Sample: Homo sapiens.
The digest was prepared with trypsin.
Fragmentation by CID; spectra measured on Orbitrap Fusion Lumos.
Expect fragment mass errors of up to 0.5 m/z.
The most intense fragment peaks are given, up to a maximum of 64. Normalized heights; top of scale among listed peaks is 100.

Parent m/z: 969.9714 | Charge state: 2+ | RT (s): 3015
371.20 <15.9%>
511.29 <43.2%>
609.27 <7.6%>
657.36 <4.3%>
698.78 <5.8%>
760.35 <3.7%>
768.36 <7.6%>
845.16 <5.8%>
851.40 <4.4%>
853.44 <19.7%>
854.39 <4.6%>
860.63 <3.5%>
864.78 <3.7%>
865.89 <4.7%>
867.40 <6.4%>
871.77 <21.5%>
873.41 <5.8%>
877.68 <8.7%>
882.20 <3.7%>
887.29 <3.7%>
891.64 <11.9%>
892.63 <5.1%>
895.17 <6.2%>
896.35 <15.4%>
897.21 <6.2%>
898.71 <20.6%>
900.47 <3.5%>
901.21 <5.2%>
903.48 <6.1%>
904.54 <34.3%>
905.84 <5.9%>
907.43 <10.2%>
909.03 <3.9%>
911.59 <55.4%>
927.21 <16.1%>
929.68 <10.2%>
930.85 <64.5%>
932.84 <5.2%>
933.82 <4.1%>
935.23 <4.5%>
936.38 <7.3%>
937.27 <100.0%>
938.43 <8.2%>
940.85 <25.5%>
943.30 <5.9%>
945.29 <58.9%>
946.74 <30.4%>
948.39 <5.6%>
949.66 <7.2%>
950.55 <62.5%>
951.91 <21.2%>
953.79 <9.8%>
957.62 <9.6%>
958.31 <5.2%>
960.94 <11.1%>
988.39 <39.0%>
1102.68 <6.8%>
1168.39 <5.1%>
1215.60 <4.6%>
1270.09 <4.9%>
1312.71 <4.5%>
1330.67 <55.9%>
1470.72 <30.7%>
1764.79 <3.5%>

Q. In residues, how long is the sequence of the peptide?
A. 16 residues in total.

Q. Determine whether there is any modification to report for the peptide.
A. Yes. To report: a TMT 6/10/11-plex tag on the N-terminus and phosphorylation on T13.

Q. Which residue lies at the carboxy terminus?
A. The residue is arginine (R).

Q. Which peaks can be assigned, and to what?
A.
mz,ion
371.20,y3
511.29,y5-98
609.27,y5
760.35,b6
853.44,y8-98
854.39,y8-98+i
873.41,b7
960.94,parent-18^2
988.39,b8
1102.68,b9
1168.39,y11-98
1215.60,b10
1312.71,b11-18
1330.67,b11
1470.72,b13-98
1764.79,b15

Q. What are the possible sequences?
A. [+229.1629]-GPTSTSIDNIDGT[+79.9663]PVR, 99%

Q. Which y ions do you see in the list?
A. y3 and y5.

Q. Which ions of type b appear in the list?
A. b6, b7, b8, b9, b10, b11 and b15.

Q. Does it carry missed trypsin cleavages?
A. No.